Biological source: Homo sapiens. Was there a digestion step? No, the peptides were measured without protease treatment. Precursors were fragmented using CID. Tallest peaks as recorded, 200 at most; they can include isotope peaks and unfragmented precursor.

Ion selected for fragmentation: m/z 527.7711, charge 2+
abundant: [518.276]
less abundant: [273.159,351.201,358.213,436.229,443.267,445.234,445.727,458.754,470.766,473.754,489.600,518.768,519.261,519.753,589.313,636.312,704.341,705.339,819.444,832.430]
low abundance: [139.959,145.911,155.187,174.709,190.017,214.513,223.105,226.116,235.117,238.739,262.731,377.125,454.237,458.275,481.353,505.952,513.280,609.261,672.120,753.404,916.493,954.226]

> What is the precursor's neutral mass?
1053.528 Da [(m/z − 1.00728) × 2].

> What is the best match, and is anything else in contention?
{"RTLSMDKGF": "almost certain"}

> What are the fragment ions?
y2 = 223.105; y3 = 351.201; b4 = 458.275; b5 = 589.313; b6 = 704.341; b7 = 832.430; b8^2 = 445.234; b8-H2O^2 = 436.229; precursor-H2O^2 = 518.768; precursor-NH3^2 = 519.261; b6 iso1 = 705.339

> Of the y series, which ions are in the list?
y2 and y3.